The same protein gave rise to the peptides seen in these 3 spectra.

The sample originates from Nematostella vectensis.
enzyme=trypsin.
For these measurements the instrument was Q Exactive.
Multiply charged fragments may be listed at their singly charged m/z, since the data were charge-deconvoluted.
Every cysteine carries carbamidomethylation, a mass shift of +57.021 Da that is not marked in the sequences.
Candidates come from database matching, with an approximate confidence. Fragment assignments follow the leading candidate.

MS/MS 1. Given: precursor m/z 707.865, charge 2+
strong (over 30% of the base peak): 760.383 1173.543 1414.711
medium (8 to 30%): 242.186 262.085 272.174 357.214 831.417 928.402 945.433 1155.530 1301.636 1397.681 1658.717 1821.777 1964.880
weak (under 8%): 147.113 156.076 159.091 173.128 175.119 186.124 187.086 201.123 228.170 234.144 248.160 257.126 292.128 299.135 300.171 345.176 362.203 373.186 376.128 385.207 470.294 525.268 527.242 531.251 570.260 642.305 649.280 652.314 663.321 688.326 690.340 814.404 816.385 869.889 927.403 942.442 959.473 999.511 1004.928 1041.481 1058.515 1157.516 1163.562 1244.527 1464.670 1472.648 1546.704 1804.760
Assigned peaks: 147.113 -> y1+, 248.160 -> y2+, 362.203 -> y3+, 525.268 -> y4+, 688.326 -> y5+, 816.385 -> y6+, 945.433 -> y7+, 1058.515 -> y8+, 1173.543 -> y9+, 1301.636 -> y10+, 242.186 -> b2+, 357.214 -> b3+, 470.294 -> b4+, 300.171 -> b5++, 345.176 -> y3-NH3+, 928.402 -> y7-NH3+, 1041.481 -> y8-NH3+, 1155.530 -> y9-H2O+, 1414.711 -> precursor+
Assignment: LKDIEQYYNTK, almost certain

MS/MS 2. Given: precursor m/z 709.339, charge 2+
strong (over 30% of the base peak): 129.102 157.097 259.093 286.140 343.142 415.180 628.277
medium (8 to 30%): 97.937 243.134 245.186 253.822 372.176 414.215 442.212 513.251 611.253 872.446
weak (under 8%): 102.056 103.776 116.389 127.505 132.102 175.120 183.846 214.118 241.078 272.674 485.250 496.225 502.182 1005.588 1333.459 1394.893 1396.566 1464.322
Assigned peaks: 132.102 -> y1+, 245.186 -> y2+, 872.446 -> y8+, 157.097 -> b1+, 286.140 -> b2+, 415.180 -> b3+, 129.102 -> a1+, 214.118 -> int. NV, 259.093 -> int. EE, 343.142 -> int. PMN, 442.212 -> int. PMNV, 513.251 -> int. PMNVA, 628.277 -> int. PMNVAD, 102.056 -> imm E
Assignment: [+43.0058]-IEEMPMNVADLI, highly likely

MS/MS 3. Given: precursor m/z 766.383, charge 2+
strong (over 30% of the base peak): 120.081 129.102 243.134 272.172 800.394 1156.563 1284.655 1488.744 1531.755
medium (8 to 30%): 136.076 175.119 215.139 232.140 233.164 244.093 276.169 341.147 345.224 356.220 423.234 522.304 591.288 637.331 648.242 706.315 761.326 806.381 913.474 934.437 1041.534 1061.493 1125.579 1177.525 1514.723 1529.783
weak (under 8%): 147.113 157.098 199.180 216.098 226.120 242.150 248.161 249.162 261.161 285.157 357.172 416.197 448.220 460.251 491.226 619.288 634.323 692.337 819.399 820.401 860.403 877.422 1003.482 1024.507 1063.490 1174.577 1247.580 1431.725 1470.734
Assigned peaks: 175.119 -> y1+, 276.169 -> y2+, 423.234 -> y3+, 522.304 -> y4+, 637.331 -> y5+, 800.394 -> y6+, 913.474 -> y7+, 1041.534 -> y8+, 1156.563 -> y9+, 1284.655 -> y10+, 1431.725 -> y11+, 491.226 -> b4+, 619.288 -> b5+, 448.220 -> b7++, 1024.507 -> y8-NH3+, 634.323 -> y10-NH3++, 877.422 -> b7-H2O+, 591.288 -> a5+, 1531.755 -> precursor+, 120.081 -> imm F, 136.076 -> imm Y
Assignment: [+43.0058]-GFKDQIYDVFTR, highly likely

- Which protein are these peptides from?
  RNA helicase (NEMVEDRAFT_v1g236625, A7RTJ5).

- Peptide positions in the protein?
  GFKDQIYDVFTR (197-208), LKDIEQYYNTK (390-400), IEEMPMNVADLI (401-412).

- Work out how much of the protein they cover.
  35 of 412 amino acid residues (8%).